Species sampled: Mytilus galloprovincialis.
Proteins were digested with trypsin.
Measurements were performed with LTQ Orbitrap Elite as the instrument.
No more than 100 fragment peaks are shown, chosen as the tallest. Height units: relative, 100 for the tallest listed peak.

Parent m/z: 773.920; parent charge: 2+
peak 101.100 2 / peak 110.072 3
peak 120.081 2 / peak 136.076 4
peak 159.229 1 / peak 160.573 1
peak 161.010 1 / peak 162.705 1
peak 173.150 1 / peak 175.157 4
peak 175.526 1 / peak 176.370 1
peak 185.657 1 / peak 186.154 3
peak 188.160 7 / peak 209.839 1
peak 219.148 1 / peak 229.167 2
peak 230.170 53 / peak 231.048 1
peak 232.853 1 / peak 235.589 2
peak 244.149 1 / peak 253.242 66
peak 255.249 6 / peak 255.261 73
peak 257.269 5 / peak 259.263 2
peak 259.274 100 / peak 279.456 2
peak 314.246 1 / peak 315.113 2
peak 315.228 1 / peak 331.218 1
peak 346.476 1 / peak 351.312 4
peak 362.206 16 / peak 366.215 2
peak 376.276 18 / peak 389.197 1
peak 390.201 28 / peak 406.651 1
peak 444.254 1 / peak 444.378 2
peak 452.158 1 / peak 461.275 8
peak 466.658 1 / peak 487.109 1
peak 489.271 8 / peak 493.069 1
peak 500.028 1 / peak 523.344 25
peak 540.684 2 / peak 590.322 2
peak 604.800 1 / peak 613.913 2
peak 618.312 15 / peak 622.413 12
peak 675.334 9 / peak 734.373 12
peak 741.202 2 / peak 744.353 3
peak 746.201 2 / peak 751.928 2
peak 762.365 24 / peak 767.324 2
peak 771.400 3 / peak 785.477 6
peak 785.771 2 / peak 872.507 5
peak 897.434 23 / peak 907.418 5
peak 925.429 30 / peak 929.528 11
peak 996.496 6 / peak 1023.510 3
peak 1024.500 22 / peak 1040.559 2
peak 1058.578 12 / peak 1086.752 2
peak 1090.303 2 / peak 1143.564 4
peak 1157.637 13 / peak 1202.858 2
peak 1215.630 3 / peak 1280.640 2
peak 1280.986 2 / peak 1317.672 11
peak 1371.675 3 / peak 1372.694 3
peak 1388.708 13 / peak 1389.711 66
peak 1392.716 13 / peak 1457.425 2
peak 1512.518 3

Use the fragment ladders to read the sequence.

A neutral mass of 1545.825 Da follows from the precursor at m/z 773.920 with charge 2+.

y ions read from the C-terminal end; the starting point is water plus a proton (19.018):
y1 376.276: +357.258 = K(+229.16)
y2 523.344: +147.068 = F
y3 622.413: +99.069 = V
y4 785.477: +163.064 = Y
y5 872.507: +87.030 = S
y6 929.528: +57.021 = G
y7 1058.578: +129.050 = E
y8 1157.637: +99.059 = V
Gap between the last y ion and the whole peptide (MH+): 389.20 = C(+57.02) with the terminal +229.16

Reading from the N-terminal end, the b series starts at a proton (1.007):
b1 390.201: +389.194 = C(+57.02) with the terminal +229.16
b2 489.271: +99.070 = V
b3 618.312: +129.041 = E
b4 675.334: +57.022 = G
b5 762.365: +87.031 = S
b6 925.429: +163.064 = Y
b7 1024.500: +99.071 = V
Last b ion to whole peptide (MH+, less water): 504.32 = a gap that fits F + K(+229.16) (order open)

The matching sequence is (tmt)-C(cam)VEGSYVFK(tmt), which has a calculated mass of 1545.827 Da.

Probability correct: 0.99
Fragment annotation: 230.170: tag ion | 925.429: b6 | 390.201: b1 | 523.344: y2 | 762.365: b5 | 897.434: a6 | 1024.500: b7 | 376.276: y1 | 362.206: a1 | 618.312: b3 | 1157.637: y8 | 734.373: a5 | 1058.578: y7 | 622.413: y3 | 929.528: y6 | 675.334: b4 | 489.271: b2 | 461.275: a2 | 996.496: a7 | 785.477: y4 | 872.507: y5 | 907.418: b6-H2O | 136.076: immonium Y | 744.353: b5-H2O | 590.322: a3 | 1040.559: y7-H2O | 120.081: immonium F